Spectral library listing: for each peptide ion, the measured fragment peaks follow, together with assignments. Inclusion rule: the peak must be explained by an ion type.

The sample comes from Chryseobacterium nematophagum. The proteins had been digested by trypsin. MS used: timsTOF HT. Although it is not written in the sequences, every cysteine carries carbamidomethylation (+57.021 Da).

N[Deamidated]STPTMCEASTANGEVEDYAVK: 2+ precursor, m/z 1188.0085
401.163;50 "b4"
480.283;59 "y4"
595.310;130 "y5"
615.245;53 "b6-H2O"
633.262;84 "b6"
724.352;115 "y6"
793.284;98 "b7"
934.453;47 "y8-H2O"
952.464;72 "y8"
993.367;248 "b9"
1009.481;112 "y9"
1123.522;114 "y10"
1179.004;157 "parent-H2O 2+"
1194.553;119 "y11"
1295.621;94 "y12"
1382.653;83 "y13"
1582.740;44 "y15"
2071.899;999 "y19"
2172.952;136 "y20"
2259.970;133 "y21"
ID confidence: secure